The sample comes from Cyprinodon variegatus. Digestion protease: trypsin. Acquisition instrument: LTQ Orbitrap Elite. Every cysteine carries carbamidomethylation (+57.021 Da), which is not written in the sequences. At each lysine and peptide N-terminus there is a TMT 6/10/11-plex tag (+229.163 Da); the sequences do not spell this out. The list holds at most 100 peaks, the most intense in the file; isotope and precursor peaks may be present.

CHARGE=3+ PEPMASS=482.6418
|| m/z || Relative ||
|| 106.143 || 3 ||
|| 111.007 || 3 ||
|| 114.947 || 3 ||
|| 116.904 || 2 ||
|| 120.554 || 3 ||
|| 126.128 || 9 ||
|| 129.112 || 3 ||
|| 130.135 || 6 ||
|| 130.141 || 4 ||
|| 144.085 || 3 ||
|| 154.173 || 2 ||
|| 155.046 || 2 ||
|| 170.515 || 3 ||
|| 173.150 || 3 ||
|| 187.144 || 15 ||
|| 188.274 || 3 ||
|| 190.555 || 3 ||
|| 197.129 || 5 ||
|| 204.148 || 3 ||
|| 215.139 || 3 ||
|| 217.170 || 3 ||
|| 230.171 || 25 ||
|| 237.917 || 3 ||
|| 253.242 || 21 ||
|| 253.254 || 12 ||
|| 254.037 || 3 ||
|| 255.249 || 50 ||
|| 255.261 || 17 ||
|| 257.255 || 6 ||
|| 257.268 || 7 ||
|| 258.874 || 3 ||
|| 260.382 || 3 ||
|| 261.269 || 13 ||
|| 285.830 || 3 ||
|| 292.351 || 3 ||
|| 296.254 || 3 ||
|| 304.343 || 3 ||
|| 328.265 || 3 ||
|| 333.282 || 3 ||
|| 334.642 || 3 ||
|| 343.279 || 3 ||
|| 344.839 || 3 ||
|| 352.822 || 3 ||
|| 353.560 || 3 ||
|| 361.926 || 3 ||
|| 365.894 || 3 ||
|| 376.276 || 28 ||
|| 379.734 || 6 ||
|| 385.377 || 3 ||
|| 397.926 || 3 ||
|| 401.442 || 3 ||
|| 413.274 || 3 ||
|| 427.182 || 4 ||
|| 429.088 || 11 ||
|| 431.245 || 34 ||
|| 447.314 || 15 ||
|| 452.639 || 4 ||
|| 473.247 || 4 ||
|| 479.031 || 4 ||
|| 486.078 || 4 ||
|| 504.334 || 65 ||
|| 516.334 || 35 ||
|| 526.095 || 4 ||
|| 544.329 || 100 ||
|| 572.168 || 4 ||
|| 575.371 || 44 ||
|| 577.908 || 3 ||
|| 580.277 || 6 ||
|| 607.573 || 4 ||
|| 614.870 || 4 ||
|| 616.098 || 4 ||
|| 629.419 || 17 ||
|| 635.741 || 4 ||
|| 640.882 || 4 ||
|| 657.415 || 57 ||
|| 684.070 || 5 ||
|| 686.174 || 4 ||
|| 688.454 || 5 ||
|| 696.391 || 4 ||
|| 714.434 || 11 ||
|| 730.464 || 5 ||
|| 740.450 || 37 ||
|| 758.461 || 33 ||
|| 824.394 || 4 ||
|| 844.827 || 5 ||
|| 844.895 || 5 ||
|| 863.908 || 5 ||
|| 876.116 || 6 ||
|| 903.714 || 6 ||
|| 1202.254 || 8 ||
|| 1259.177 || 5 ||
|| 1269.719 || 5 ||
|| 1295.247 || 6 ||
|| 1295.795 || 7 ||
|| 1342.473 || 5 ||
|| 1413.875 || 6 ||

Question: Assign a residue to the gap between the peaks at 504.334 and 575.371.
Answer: The difference is 71.037, which corresponds to alanine (A), residue mass 71.037.

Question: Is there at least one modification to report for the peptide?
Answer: None.

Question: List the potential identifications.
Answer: SGGLLTLAGAK
P(correct): 0.99

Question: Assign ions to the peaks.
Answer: 126.128 tag reporter, 130.135 tag reporter, 130.141 tag reporter, 187.144 internal LT-CO, 197.129 internal LT-H2O, 215.139 internal LT, 230.171 intact tag, 376.276 y1, 431.245 b3, 447.314 y2, 504.334 y3, 516.334 a4, 544.329 b4, 575.371 y4, 629.419 a5, 657.415 b5, 688.454 y5, 730.464 a6, 740.450 b6-H2O, 758.461 b6

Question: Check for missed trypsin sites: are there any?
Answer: No, none.